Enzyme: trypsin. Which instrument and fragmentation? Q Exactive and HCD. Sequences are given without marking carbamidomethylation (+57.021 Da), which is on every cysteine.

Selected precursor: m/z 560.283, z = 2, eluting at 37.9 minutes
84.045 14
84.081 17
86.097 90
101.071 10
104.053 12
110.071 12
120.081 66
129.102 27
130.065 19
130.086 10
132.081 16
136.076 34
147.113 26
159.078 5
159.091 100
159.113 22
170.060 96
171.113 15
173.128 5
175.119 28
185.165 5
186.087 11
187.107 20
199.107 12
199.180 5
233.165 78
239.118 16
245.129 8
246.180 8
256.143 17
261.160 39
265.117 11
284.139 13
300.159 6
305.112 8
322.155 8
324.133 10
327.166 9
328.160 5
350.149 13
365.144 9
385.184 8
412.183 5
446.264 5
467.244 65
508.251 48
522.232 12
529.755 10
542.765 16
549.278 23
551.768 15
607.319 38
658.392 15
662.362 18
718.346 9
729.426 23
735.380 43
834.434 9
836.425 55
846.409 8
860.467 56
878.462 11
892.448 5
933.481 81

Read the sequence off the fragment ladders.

Neutral precursor mass: 1118.551 Da, from m/z 560.283 at charge 2+.

y series, read from the C-terminus, beginning at water plus a proton (19.018):
y1 175.119: +156.101 = R
y 508.251: +333.132 = perhaps F + W, or M(+15.99) + W (order unknown)
y 607.319: +99.068 = V
y 735.380: +128.061 = Q
y 836.425: +101.045 = T
y 933.481: +97.056 = P
The last y ion falls 186.08 short of MH+, which corresponds to W

b series read N-terminus first; origin at a proton (1.007):
b2 284.139: +283.132 = perhaps P + W (order unknown)
b3 385.184: +101.045 = T

Partial sequence: WPTQV<gap 333.132>R.

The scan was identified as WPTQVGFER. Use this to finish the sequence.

333.132: GFE, 333.132 by calculation
Total: 1118.551 Da calculated, 1118.551 Da from the precursor.

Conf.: confident, 99%
Annotated peaks: {"84.045": "immonium E-H2O", "101.071": "immonium Q", "120.081": "immonium F", "159.091": "immonium W", "175.119": "y1", "256.143": "a2", "284.139": "b2", "327.166": "internal PTQ", "385.184": "b3", "467.244": "y8(2+)", "508.251": "y4", "551.768": "p-NH3(2+)", "607.319": "y5", "718.346": "y6-NH3", "735.380": "y6", "836.425": "y7", "933.481": "y8"}